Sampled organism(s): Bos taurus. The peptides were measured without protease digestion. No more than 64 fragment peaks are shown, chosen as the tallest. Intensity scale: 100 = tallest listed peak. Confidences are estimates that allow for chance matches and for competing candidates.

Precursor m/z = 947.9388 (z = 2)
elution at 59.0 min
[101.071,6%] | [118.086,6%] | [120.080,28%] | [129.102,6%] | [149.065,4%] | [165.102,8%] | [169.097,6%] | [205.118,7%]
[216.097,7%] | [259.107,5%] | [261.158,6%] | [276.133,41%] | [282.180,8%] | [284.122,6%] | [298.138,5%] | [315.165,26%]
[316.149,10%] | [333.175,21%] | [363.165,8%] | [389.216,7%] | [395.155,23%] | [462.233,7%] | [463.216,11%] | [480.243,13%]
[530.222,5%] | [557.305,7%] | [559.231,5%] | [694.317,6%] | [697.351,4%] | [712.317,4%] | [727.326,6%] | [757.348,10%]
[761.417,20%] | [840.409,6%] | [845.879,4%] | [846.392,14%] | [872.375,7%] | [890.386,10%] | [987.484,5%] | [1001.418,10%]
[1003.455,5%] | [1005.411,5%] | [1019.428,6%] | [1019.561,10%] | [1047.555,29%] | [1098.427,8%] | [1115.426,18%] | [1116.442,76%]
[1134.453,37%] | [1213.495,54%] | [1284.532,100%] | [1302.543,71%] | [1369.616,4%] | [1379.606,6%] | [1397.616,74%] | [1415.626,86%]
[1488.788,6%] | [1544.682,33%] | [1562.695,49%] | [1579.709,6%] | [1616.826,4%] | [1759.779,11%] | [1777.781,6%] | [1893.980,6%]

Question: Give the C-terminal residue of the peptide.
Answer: V = valine.

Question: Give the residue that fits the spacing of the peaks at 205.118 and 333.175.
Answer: The interval measures 128.057 and matches glutamine (Q), residue mass 128.059.

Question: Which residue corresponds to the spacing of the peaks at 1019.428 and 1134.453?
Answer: The step is 115.025; aspartate (D) has residue mass 115.027 and matches it.

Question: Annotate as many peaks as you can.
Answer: y1 at 118.09, y2 at 205.12, y3 at 333.18, y4 at 480.24, y7 at 761.42, b3 at 298.14, b8 at 890.39, b9 at 1019.43, b10 at 1134.45, b12 at 1302.54, b13 at 1415.63, b14 at 1562.70, b15 2+ at 845.88, b16 at 1777.78, y3-H2O at 315.17, y3-NH3 at 316.15, y4-H2O at 462.23, y4-NH3 at 463.22, y14-H2O at 1579.71, b4-H2O at 395.16, b7-H2O at 757.35, b8-H2O at 872.38, b9-H2O at 1001.42, b10-H2O at 1116.44, b11-H2O at 1213.50, b12-H2O at 1284.53, b13-H2O at 1397.62, b14-H2O at 1544.68, b16-H2O at 1759.78, int PA at 169.10, int QS at 216.10, int LF at 261.16, int FQ at 276.13, int PAL at 282.18, int PAD at 284.12, int FQS at 363.17, int LFQ at 389.22, int PALFQ at 557.31, Q immonium at 101.07, F immonium at 120.08

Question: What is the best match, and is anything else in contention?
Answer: EPADYKADEDPALFQSV (0.99)

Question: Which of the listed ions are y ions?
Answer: y1, y2, y3, y4 and y7.

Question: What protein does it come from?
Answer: Phosphatidylinositol transfer protein beta isoform (PITPNB, Q9TR36), residues 150 to 166.